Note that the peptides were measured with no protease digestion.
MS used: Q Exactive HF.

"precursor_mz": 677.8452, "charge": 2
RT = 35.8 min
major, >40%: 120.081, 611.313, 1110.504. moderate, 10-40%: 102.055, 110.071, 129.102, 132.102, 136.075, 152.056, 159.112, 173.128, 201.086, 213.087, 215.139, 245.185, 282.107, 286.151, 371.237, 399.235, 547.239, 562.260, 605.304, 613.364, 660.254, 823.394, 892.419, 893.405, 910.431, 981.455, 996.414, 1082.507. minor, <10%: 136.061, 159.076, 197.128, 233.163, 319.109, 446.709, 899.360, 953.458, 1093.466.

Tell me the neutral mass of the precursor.
By the relation M = (m/z − 1.00728) × 2, M is 1353.676 Da.

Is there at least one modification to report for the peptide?
Modifications to report: none.

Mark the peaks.
ion	m/z
y1+ +L	132.10
y2+ +L	245.19
b2+ +RE	286.15
b3+ +I	399.24
b5+ +PD	611.31
b7+ +PD	823.39
b8+ +S	910.43
b9+ +A	981.46
b10+ +E	1110.50
b8-H2O+	892.42
b8-NH3+	893.41
b8-H2O++	446.71
b10-NH3++	547.24
a3+	371.24
a10+	1082.51
internal SA	159.08
internal AE	201.09
internal PD	213.09
imm(E)	102.06

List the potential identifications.
REIPDPDSAELL
Match probability: 0.99
Alternative assignments: none